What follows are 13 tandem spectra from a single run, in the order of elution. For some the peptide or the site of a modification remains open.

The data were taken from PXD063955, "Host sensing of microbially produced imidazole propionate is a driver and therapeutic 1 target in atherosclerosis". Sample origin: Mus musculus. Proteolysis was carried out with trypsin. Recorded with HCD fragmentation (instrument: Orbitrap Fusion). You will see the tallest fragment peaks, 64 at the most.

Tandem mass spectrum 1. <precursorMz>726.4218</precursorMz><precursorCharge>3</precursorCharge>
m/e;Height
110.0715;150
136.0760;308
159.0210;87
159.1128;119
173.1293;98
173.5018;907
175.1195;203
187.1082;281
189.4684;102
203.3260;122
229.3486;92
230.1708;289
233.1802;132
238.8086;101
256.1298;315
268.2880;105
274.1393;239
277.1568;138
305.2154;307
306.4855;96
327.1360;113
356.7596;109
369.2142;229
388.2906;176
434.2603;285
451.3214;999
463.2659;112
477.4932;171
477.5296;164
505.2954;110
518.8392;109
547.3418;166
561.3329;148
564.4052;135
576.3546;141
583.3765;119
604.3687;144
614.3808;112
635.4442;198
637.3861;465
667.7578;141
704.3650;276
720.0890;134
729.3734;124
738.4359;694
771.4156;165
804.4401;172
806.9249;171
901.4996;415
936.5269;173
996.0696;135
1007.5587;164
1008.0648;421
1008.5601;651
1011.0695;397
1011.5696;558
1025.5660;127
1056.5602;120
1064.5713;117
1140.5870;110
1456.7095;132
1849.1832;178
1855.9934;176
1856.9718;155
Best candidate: (+304.21)-EAVK(+304.21)DC(+57.02)TEALK(+304.21) as its M+1 isotope
Probability: 0.99
Not ruled out: none
Explained peaks:
y1: 451.3214
y2: 564.4052
y3: 635.4442
y6: 1025.5660
y7: 1140.5870
b1: 434.2603
b2: 505.2954
b3: 604.3687
b4^2+: 518.8392
b5^2+: 576.3546
b8^2+: 771.4156
b9^2+: 806.9249
y6-H2O: 1007.5587
precursor-H2O^3+: 720.0890
whole tag: 305.2154
y6-H2O M+1: 1008.5601

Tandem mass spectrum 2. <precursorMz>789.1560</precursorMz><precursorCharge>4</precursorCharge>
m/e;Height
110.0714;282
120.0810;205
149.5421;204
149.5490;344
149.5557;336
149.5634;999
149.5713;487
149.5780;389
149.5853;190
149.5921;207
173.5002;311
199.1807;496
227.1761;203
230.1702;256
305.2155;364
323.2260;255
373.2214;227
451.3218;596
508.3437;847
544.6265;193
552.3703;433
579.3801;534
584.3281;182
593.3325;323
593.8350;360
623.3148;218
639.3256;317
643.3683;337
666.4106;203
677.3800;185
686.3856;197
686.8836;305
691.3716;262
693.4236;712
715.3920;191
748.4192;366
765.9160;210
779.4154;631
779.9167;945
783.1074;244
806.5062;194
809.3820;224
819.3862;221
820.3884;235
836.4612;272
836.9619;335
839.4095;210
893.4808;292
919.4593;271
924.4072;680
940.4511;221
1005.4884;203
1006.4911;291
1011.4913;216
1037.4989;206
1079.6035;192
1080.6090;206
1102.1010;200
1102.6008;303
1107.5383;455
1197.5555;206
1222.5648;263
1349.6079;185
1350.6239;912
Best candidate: (+304.21)-GTC(+57.02)GEDLDTQEEEGK(+304.21)DDLTK(+304.21) as its M+1 isotope
Probability: 0.80
Not ruled out: something unlisted (prob. 0.20)
Explained peaks:
y1: 451.3218
y2: 552.3703
b3: 623.3148
b5: 809.3820
b6: 924.4072
b7: 1037.4989
whole tag: 305.2155

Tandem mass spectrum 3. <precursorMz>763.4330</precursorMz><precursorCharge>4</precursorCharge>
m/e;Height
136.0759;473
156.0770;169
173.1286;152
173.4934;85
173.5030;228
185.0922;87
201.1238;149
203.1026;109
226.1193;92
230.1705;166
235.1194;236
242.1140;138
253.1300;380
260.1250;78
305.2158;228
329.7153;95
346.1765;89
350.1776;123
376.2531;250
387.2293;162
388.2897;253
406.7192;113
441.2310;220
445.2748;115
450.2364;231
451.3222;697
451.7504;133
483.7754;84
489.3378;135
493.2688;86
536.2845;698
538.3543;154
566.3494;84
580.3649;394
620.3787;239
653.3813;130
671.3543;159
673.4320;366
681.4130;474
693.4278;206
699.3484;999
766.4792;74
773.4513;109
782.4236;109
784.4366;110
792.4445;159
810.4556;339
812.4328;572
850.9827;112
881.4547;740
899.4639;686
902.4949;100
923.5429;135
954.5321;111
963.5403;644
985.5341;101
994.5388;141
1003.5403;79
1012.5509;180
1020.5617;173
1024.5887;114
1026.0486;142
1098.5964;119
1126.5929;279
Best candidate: (+304.21)-ALMPPVK(+304.21)PSPGPETSAVEDSK(+304.21) as its M+1 isotope
Probability: 0.90
Not ruled out: none
Explained peaks:
y1: 451.3222
y2: 538.3543
y3: 653.3813
y4: 782.4236
b1: 376.2531
b2: 489.3378
b3: 620.3787
b7^2+: 673.4320
whole tag: 305.2158

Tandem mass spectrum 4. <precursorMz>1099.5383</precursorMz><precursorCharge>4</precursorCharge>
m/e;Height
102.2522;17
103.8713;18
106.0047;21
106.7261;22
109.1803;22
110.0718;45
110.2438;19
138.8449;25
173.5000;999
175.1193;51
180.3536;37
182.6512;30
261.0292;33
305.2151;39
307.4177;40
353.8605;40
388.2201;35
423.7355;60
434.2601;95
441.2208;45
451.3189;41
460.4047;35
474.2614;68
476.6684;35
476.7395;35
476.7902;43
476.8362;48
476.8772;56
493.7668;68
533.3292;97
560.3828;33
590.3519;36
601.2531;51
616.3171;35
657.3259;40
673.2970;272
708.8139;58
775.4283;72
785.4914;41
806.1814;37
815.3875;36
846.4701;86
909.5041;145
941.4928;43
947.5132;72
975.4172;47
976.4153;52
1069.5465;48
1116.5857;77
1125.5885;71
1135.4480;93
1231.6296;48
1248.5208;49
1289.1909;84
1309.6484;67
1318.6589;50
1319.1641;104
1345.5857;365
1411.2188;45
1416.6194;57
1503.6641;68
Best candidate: (+304.21)-EVGGQATGSTGGLEPVHPASLPDSSLAASAPLC(+57.02)C(+57.02)TLC(+57.02)HER as its M+1 isotope
Probability: 0.99
Not ruled out: none
Explained peaks:
y1: 175.1193
y3: 441.2208
y4: 601.2531
y6: 815.3875
y7: 975.4172
y8: 1135.4480
y9: 1248.5208
y10: 1345.5857
y10^2+: 673.2970
y11: 1416.6194
y11^2+: 708.8139
y12: 1503.6641
b1: 434.2601
b2: 533.3292
b3: 590.3519
b5: 775.4283
b6: 846.4701
b7: 947.5132
b17^2+: 941.4928
b21^2+: 1125.5885
b23^2+: 1231.6296
b25^2+: 1318.6589
b21-H2O^2+: 1116.5857
b25-H2O^2+: 1309.6484
imm(H): 110.0718
whole tag: 305.2151
y7 M+1: 976.4153
b25^2+ M+1: 1319.1641

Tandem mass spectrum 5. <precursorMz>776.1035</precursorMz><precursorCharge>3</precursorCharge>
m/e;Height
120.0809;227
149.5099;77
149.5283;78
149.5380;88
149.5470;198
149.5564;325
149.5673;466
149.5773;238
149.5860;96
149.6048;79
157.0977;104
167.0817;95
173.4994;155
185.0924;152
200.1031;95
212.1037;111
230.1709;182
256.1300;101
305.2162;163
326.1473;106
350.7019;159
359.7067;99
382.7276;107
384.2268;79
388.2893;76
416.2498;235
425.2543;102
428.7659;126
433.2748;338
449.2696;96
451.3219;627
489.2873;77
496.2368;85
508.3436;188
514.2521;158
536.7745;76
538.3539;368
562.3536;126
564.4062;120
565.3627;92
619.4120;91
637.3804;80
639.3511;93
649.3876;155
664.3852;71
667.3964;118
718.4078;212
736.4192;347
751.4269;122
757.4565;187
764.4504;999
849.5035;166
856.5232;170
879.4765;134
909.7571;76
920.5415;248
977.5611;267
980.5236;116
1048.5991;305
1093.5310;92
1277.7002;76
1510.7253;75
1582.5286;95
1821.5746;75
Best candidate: (+304.21)-SGLSSLAGAPSLTDPESK(+304.21) as its M+1 isotope
Probability: 0.99
Not ruled out: none
Explained peaks:
y1: 451.3219
y2: 538.3539
y3: 667.3964
y4: 764.4504
y4^2+: 382.7276
y5: 879.4765
y6: 980.5236
y9: 1277.7002
y9^2+: 639.3511
b2: 449.2696
b3: 562.3536
b4: 649.3876
b5: 736.4192
b6: 849.5035
b7: 920.5415
b8: 977.5611
b9: 1048.5991
b5-H2O: 718.4078
internal PS-CO: 157.0977
internal PS-H2O: 167.0817
internal PS: 185.0924
internal AGA: 200.1031
internal APS: 256.1300
internal PSLTD: 514.2521
whole tag: 305.2162

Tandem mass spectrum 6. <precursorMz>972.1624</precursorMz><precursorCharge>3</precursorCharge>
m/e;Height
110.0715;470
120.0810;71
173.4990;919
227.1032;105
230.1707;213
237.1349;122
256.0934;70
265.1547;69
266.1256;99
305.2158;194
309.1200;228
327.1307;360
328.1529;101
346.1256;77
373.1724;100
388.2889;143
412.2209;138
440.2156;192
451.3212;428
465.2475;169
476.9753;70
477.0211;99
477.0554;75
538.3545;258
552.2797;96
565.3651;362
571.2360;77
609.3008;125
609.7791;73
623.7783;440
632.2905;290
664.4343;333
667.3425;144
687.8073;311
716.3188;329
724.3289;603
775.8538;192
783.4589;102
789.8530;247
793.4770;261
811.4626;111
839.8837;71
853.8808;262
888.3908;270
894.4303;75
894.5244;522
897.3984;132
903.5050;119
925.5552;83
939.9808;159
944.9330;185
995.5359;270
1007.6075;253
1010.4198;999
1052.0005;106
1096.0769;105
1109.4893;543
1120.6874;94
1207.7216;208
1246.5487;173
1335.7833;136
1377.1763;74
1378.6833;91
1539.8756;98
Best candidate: (+304.21)-C(+57.02)SGN(+0.98)GGGDVHQGFQSLLTEVNK(+304.21) as its M+1 isotope
Probability: 0.90
Not ruled out: none
Explained peaks:
y1: 451.3212
y2: 565.3651
y3: 664.4343
y4: 793.4770
y5: 894.5244
y6: 1007.6075
y7: 1120.6874
y8: 1207.7216
y9: 1335.7833
y11: 1539.8756
b1: 465.2475
b2: 552.2797
b3: 609.3008
b4: 724.3289
b8: 1010.4198
b9: 1109.4893
b10: 1246.5487
b10^2+: 623.7783
b11^2+: 687.8073
b12^2+: 716.3188
b13^2+: 789.8530
b14^2+: 853.8808
b15^2+: 897.3984
b15-H2O^2+: 888.3908
b16-H2O^2+: 944.9330
b18-H2O^2+: 1052.0005
internal VH: 237.1349
internal HQ: 266.1256
imm(H): 110.0715
imm(F): 120.0810
whole tag: 305.2158

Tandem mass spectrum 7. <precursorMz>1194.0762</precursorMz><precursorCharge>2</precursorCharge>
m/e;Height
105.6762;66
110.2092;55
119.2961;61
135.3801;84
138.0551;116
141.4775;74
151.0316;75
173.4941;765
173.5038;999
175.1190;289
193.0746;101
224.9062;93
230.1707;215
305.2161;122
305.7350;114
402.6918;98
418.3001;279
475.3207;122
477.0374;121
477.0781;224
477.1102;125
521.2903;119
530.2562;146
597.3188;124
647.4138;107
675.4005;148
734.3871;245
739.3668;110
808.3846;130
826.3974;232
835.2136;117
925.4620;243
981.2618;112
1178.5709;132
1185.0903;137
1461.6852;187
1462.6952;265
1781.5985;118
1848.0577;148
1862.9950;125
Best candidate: (+304.21)-ESMSSVPADVETDESVLMR as its M+1 isotope
Probability: 0.90
Not ruled out: none
Explained peaks:
y1: 175.1190
y6: 734.3871
y10: 1178.5709
y13: 1461.6852
b2: 521.2903
b4: 739.3668
b5: 826.3974
b6: 925.4620
b5-H2O: 808.3846
whole tag: 305.2161
y13 M+1: 1462.6952

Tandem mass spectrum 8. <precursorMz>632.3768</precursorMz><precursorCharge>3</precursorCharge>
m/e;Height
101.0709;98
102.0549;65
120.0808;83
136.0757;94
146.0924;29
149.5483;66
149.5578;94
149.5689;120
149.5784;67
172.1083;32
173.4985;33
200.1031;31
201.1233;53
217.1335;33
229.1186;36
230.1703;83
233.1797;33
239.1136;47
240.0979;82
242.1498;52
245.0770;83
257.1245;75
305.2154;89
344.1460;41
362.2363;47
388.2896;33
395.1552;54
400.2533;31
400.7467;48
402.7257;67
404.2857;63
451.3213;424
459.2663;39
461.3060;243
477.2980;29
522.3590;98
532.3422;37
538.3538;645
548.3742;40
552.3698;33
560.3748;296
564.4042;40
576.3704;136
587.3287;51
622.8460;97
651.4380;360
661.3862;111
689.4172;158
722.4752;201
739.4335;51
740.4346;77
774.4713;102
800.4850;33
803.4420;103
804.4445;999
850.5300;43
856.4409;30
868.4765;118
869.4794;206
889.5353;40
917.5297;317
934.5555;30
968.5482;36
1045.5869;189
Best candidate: (+304.21)-GVVQ(+0.98)DLQQAISK(+304.21)
Probability: 0.99
Not ruled out: none
Explained peaks:
y1: 451.3213
y2: 538.3538
y3: 651.4380
y4: 722.4752
y5: 850.5300
b1: 362.2363
b2: 461.3060
b3: 560.3748
b4: 689.4172
b5: 804.4445
b6: 917.5297
b7: 1045.5869
a6: 889.5353
internal QA-CO: 172.1083
internal QA: 200.1031
internal IS: 201.1233
internal VQ(+0.98): 229.1186
internal LQ: 242.1498
internal Q(+0.98)D: 245.0770
internal QQ: 257.1245
internal VQ(+0.98)D: 344.1460
imm(Q): 101.0709
whole tag: 305.2154

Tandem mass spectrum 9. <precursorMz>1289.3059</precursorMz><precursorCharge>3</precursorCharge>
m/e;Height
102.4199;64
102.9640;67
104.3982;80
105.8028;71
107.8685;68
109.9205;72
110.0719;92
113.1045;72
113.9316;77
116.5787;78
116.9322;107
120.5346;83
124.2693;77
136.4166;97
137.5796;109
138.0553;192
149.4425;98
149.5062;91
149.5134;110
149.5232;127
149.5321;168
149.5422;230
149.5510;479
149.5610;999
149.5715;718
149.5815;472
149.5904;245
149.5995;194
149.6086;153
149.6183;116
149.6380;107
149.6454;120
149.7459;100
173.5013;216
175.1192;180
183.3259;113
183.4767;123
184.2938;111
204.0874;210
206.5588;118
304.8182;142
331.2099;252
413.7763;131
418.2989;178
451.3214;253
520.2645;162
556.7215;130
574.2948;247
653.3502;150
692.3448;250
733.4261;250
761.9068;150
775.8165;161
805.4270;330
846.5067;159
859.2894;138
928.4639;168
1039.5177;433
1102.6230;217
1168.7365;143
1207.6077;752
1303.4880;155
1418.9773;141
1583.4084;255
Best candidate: (+304.21)-LEWLQQHPGEATC(+57.02)AGPYLSVDPAPPAAEQDVGR as its M+2 isotope
Probability: 0.90
Not ruled out: none
Explained peaks:
y1: 175.1192
y3: 331.2099
y5: 574.2948
y10: 1039.5177
y10^2+: 520.2645
y12: 1207.6077
b1: 418.2989
b3: 733.4261
b4: 846.5067
b6: 1102.6230
b10^2+: 761.9068
imm(H): 110.0719

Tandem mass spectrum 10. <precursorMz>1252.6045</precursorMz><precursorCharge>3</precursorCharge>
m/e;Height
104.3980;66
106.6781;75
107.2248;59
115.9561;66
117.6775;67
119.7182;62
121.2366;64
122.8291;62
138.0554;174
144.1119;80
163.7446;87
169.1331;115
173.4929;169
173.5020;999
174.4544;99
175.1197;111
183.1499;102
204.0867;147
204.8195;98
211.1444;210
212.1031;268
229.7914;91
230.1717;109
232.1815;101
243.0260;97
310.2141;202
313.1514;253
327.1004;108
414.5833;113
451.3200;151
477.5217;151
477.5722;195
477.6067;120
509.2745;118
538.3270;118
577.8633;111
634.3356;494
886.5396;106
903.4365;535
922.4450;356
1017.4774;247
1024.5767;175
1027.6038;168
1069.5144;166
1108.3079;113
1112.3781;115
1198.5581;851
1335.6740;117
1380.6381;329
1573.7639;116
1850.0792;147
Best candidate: (+304.21)-DANSTEFEPNTPVPLVIDMPEHNPGDLGGTMR as its M+1 isotope
Probability: 0.70
Not ruled out: (+304.21)-DANSTEFEPN(+0.98)TPVPLVIDMPEHNPGDLGGTMR (prob. 0.20)
Explained peaks, assuming the first:
y1: 175.1197
y6: 634.3356
y9: 903.4365
y10: 1017.4774
y13: 1380.6381
b6: 922.4450
b7: 1069.5144
b8: 1198.5581
internal VPL: 310.2141
internal PNT: 313.1514
internal PNTPV: 509.2745
internal PLVID: 538.3270

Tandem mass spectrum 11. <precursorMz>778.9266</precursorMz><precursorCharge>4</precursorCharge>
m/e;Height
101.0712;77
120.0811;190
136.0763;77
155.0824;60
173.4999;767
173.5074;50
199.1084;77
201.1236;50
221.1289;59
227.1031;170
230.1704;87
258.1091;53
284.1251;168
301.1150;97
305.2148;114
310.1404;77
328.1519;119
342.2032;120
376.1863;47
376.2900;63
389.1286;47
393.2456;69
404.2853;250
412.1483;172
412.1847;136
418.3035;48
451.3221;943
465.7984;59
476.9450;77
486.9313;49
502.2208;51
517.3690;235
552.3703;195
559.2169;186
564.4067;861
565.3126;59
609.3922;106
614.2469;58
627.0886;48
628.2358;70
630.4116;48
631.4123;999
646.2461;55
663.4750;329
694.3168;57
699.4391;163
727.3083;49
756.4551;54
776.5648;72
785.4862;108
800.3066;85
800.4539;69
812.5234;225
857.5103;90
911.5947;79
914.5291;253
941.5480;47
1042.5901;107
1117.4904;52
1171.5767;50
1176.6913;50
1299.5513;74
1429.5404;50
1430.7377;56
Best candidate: (+304.21)-VINPGEQSDGELGFPETSSSLVLK(+304.21) as its M+1 isotope
Probability: 0.90
Not ruled out: none
Explained peaks:
y1: 451.3221
y2: 564.4067
y3: 663.4750
y4: 776.5648
b1: 404.2853
b2: 517.3690
b3: 631.4123
b5: 785.4862
b6: 914.5291
b7: 1042.5901
a1: 376.2900
internal PG: 155.0824
internal PE-CO: 199.1084
internal SL: 201.1236
internal PE: 227.1031
internal EQ: 258.1091
internal PGE: 284.1251
internal PET-H2O: 310.1404
internal PET: 328.1519
internal PGEQ: 412.1847
internal PGEQSD: 614.2469
imm(Q): 101.0712
imm(F): 120.0811
whole tag: 305.2148

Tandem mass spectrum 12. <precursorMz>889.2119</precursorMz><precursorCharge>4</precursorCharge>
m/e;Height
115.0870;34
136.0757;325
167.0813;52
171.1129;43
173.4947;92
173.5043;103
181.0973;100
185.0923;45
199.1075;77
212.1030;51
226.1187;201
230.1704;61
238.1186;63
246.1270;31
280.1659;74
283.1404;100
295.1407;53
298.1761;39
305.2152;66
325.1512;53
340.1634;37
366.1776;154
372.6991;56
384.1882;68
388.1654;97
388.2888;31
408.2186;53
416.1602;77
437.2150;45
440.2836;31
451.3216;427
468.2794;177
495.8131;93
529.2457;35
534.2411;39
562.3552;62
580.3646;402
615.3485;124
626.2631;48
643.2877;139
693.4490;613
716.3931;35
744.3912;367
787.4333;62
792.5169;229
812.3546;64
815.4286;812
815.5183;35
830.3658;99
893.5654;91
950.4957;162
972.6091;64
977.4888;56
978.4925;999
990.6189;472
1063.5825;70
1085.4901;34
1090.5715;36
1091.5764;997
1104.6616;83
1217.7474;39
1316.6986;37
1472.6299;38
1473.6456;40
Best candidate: (+304.21)-YFEAYLPQGTASSSNPSAC(+57.02)LNPTVLEK(+304.21) as its M+1 isotope
Probability: 0.95
Not ruled out: none
Explained peaks:
y1: 451.3216
y2: 580.3646
y3: 693.4490
y4: 792.5169
y5: 893.5654
y6: 990.6189
y6^2+: 495.8131
y7: 1104.6616
y8: 1217.7474
y18^2+: 1090.5715
b1: 468.2794
b2: 615.3485
b3: 744.3912
b4: 815.4286
b5: 978.4925
b6: 1091.5764
b8: 1316.6986
y2-H2O: 562.3552
y6-H2O: 972.6091
a1: 440.2836
a3: 716.3931
a4: 787.4333
a5: 950.4957
a6: 1063.5825
internal PS-H2O: 167.0813
internal PT-CO: 171.1129
internal PT-H2O: 181.0973
internal PS: 185.0923
internal PT: 199.1075
internal NP: 212.1030
internal PQ: 226.1187
internal PTV-H2O: 280.1659
internal PQG: 283.1404
internal PTV: 298.1761
internal PQGT: 384.1882
internal C(+57.02)LN: 388.1654
internal PSAC(+57.02): 416.1602
internal PSAC(+57.02)L: 529.2457
internal PSAC(+57.02)LN: 643.2877
imm(Y): 136.0757
whole tag: 305.2152

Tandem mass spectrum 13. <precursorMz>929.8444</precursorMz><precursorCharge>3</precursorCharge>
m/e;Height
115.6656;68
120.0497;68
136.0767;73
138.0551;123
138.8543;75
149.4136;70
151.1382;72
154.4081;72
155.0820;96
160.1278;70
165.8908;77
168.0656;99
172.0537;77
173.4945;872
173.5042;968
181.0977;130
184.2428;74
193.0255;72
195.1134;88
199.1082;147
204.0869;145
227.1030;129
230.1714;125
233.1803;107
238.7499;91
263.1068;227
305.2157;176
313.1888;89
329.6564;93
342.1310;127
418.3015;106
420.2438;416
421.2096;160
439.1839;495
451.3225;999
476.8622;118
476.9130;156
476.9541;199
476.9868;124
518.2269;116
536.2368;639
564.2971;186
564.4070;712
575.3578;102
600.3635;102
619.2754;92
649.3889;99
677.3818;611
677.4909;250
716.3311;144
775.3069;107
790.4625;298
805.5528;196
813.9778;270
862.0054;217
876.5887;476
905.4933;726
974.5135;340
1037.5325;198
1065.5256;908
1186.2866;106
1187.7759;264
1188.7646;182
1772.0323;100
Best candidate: (+304.21)-N(+0.98)GSLLDC(+57.02)PPPEDPTIAQLLK(+304.21)
Probability: 0.99
Not ruled out: none
Explained peaks:
y1: 451.3225
y2: 564.4070
y3: 677.4909
y4: 805.5528
y5: 876.5887
y8: 1187.7759
y13^2+: 862.0054
b1: 420.2438
b3: 564.2971
b4: 677.3818
b5: 790.4625
b6: 905.4933
b7: 1065.5256
a4: 649.3889
a7: 1037.5325
internal PT-H2O: 181.0977
internal PP: 195.1134
internal PT: 199.1082
internal PE: 227.1030
internal IAQ: 313.1888
internal PED: 342.1310
internal PPPE: 421.2096
internal PPED: 439.1839
internal PPPED: 536.2368
whole tag: 305.2157